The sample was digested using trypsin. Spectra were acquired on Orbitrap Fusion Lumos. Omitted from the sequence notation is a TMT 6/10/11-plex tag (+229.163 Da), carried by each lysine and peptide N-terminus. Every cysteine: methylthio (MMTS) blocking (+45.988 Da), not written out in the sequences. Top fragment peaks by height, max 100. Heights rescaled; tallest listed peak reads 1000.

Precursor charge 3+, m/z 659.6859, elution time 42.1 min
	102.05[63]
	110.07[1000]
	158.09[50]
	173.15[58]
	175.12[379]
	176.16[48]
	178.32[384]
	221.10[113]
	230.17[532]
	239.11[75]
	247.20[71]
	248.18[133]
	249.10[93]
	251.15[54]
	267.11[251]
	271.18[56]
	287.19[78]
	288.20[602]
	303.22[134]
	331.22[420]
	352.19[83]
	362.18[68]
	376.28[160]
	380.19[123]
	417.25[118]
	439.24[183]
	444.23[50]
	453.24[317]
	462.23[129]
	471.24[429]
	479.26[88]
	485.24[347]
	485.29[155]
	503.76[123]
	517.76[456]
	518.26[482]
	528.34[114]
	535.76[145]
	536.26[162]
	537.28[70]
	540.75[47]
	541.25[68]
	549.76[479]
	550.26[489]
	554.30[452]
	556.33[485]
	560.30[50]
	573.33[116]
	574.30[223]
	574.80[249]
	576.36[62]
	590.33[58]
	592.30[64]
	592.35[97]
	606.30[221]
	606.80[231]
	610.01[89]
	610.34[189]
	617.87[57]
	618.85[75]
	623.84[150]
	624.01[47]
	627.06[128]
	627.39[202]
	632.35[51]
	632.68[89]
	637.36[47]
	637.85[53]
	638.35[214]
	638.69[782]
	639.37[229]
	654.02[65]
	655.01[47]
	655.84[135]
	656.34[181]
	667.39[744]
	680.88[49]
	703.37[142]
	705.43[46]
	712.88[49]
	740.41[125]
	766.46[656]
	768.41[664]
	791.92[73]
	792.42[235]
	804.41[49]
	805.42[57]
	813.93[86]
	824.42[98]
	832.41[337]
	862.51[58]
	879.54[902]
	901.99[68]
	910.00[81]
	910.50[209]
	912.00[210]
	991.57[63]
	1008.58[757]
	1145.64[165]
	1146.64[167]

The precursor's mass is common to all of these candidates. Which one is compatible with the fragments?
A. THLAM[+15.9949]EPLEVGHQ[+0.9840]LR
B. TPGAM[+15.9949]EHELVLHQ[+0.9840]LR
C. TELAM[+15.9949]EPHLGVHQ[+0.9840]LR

B fits best.

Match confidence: 99%
Matched peaks: 110.07: immonium H, 879.54: y7, 1008.58: y8, 667.39: y5, 768.41: b6-CH4SO, 766.46: y6, 288.20: y2, 230.17: tag ion, 550.26: b8++ isotope, 556.33: b4, 549.76: b8++, 554.30: y4, 331.22: b1, 175.12: y1, 485.24: b7++, 832.41: b6, 267.11: internal-EH, 606.80: b9++ isotope, 639.37: b5-CH4SO, 606.30: b9++, 638.35: parent-CH4SO+++, 656.34: b10++ isotope, 1146.64: y9 isotope, 1145.64: y9, 485.29: b3, 703.37: b5, 655.84: b10++, 303.22: a1, 380.19: internal-HEL, 417.25: y3, 573.33: y9++, 528.34: a4, 249.10: internal-EH-H2O, 479.26: internal-HELV, 239.11: internal-EH-CO, 537.28: y4-NH3, 362.18: internal-HEL-H2O, 654.02: parent-NH3+++, 102.05: immonium E, 862.51: y7-NH3, 271.18: y2-NH3, 251.15: internal-LH, 637.85: y10++, 158.09: y1-NH3, 804.41: a6, 540.75: b8-H2O++